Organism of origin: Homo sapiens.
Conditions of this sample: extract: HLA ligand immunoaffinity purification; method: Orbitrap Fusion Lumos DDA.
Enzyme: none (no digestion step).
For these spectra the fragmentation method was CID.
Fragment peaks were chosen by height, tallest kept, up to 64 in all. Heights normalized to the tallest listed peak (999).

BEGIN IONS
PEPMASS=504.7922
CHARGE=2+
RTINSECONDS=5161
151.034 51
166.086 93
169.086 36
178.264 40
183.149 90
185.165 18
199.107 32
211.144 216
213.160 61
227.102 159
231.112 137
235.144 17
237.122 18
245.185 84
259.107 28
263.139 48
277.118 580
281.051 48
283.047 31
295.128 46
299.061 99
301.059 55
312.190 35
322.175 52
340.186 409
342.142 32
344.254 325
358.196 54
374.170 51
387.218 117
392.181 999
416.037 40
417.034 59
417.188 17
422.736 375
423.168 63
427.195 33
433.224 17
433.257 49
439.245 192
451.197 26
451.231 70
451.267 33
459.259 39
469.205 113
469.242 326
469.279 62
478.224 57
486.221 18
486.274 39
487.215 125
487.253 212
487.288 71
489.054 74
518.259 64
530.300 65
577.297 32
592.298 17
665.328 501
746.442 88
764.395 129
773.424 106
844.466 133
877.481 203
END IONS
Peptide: VYPSAFVLI, confident, 98%
Modifications: none | Elemental formula: C51H77N9O12 | Calculated mass: 1007.5692 Da | Error: +0.7 ppm | Protein's organism: Homo sapiens
Annotation: y2 = 245.19; y3 = 344.25; y7 = 746.44; b2 = 263.14; b5 = 518.26; b6 = 665.33; b7 = 764.40; b8 = 877.48; a2 = 235.14